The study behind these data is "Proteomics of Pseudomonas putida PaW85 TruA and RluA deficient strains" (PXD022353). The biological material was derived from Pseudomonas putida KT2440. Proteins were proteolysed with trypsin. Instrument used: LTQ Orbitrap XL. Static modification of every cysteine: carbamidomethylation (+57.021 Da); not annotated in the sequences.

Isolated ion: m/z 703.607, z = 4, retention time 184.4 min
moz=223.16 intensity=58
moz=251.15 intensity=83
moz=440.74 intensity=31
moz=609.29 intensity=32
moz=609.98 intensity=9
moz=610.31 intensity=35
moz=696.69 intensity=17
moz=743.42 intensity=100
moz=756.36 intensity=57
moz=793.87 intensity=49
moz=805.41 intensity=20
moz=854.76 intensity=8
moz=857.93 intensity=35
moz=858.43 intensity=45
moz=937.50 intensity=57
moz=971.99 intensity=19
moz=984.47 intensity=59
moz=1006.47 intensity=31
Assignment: HLDSVGFIDIKDNCFIGHGAIVMPR
Posterior probability: 90%
Alternative assignments: none in contention
Modifications: only the fixed ones
Elemental formula: C125H195N35O35S2
Organism: Pseudomonas putida
Observed mass: 2810.399 Da
Order taken from the database: H1-L2, D3-G6, D12-I16, G19-R25
Ion assignments:
mz,ion
743.42,y7+
440.74,y8++
937.50,y9+
793.87,y14++
857.93,y15++
609.98,y16+++
971.99,y17++
251.15,b2+
609.29,b6+
756.36,b7+
984.47,b9+
223.16,a2+
858.43,y15++ iso1